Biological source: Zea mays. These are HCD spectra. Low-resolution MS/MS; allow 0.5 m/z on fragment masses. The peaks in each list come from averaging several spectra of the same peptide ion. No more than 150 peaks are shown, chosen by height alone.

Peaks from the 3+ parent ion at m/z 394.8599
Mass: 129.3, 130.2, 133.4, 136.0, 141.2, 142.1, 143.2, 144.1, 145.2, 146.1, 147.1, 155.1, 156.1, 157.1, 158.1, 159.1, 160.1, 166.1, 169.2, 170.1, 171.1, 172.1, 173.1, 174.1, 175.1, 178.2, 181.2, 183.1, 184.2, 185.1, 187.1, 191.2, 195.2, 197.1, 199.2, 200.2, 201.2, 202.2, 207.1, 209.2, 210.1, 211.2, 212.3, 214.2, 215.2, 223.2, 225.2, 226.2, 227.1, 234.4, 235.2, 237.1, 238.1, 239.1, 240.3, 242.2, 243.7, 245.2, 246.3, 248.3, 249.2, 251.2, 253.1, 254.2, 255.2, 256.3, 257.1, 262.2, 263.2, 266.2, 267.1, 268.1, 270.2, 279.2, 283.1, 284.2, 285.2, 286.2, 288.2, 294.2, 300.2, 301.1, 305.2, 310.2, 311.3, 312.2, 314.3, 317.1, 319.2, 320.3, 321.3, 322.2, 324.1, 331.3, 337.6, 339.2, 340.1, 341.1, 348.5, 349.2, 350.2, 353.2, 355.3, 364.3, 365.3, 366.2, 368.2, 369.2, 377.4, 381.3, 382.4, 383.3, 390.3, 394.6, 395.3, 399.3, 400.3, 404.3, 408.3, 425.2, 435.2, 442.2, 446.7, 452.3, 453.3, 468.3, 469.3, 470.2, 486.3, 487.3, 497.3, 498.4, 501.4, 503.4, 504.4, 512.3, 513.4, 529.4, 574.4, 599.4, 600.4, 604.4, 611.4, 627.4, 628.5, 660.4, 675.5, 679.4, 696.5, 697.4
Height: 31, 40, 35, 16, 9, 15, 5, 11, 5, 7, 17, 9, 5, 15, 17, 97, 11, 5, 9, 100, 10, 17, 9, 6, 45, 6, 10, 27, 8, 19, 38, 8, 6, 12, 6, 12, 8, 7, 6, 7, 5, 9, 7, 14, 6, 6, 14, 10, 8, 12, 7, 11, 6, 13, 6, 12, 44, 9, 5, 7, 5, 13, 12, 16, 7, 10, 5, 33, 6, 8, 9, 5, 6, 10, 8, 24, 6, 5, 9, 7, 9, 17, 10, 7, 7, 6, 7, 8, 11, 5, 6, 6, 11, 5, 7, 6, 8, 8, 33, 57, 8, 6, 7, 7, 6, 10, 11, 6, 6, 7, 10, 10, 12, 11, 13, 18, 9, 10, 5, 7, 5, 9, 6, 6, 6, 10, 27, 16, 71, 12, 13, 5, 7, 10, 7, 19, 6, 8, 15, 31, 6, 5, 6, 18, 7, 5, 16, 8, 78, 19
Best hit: WNGEPLHSSR
Probability: 99%
Modifications: none
Molecular formula: C51H75N17O16
Calculated monoisotopic mass: 1181.5578 Da
Explained intensity: 27%
Residues whose order the peaks leave open: W1-N2, G3-E4
Assigned peaks:
175.1	y1
262.2	y2
349.2	y3
486.3	y4
243.7	y4^2
599.4	y5
696.5	y6
301.1	b2
158.1	y1-NH3
245.2	y2-NH3
468.3	y4-H2O
469.3	b4-H2O or y4-NH3
159.1	immonium W
350.2	y3+i
600.4	y5+i